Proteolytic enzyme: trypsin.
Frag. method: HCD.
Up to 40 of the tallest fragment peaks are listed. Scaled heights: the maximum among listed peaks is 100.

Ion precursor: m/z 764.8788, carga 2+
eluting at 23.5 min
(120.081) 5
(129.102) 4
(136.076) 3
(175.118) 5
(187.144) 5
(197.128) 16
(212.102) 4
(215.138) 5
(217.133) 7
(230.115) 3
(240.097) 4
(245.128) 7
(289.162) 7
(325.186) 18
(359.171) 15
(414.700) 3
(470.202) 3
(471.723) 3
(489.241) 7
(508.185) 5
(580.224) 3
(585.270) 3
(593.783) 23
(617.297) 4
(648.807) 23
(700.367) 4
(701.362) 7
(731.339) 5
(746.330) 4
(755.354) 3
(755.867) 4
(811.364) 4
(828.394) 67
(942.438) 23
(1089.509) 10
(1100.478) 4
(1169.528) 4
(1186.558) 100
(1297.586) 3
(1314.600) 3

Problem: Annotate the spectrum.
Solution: 1186.558 [y10], 828.394 [y7], 648.807 [y11-H2O^2], 593.783 [y10^2], 942.438 [y8], 325.186 [b3-H2O], 197.128 [b2-H2O], 359.171 [internal PFN], 1089.509 [y9], 289.162 [y2], 245.128 [internal PF], 489.241 [y4], 217.133 [internal PF-CO], 701.362 [b6], 187.144 [a2], 175.118 [y1], 215.138 [b2], 120.081 [imm. F], 731.339 [y6], 1169.528 [y10-NH3], 811.364 [y7-NH3], 755.867 [parent-H2O^2], 617.297 [y5], 212.102 [internal NP], 585.270 [y10-NH3^2], 230.115 [internal TQ], 1297.586 [y11-NH3], 471.723 [y8^2], 414.700 [y7^2]

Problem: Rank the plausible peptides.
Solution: LTQPFNPNQAENR (prob. 0.99)